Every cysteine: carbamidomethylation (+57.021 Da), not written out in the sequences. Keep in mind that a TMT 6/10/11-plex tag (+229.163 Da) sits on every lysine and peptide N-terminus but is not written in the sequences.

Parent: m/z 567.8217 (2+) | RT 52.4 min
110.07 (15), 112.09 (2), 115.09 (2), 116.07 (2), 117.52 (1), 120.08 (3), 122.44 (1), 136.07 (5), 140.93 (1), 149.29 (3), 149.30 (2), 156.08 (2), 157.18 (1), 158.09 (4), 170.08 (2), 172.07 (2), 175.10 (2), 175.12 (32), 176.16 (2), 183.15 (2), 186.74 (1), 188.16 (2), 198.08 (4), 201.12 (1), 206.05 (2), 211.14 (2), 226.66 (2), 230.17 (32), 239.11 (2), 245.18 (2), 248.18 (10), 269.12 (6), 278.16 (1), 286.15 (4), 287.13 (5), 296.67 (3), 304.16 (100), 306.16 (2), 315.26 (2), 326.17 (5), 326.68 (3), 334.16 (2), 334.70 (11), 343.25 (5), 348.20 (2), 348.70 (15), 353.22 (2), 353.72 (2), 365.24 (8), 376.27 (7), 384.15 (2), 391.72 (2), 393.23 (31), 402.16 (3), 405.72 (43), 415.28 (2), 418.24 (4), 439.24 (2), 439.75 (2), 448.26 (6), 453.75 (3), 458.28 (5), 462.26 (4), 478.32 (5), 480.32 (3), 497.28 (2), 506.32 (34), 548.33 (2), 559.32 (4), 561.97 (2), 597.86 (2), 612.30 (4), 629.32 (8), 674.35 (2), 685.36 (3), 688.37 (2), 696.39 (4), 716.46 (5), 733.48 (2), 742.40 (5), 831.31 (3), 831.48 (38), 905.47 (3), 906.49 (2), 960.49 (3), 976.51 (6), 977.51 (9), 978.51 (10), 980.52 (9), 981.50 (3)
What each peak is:
* 304.16 = y2
* 831.48 = b5
* 506.32 = b2
* 175.12 = y1
* 230.17 = tag ion
* 393.23 = b1
* 365.24 = a1
* 629.32 = y5
* 326.17 = internal PLD
* 742.40 = y6
* 478.32 = a2
* 287.13 = y2-NH3
* 716.46 = b4
* 136.07 = imm. Y
* 286.15 = y2-H2O
* 612.30 = y5-NH3
* 158.09 = y1-NH3
* 402.16 = y3-NH3
* 211.14 = internal LP
* 183.15 = internal LP-CO
* 112.09 = imm. R-NH3
Match: YLPLDER
P(correct): 90%
Formula: C49[13C]4H84N11[15N]O15; Mass error: +0.4 ppm; Protein match: Arachidonate--CoA ligase (Slc27a1, Q3TN26); Protein's organism: Mus musculus

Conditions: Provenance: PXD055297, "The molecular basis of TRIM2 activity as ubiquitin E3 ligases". Species listed for the study: Homo sapiens and Mus musculus. Conditions of this sample: method: TMT isobaric labelling, high pH reversed-phase fractionation, nanoLC-MS/MS DDA; fraction: fraction 10. Peptides were generated by digestion with trypsin. Frag. method: HCD.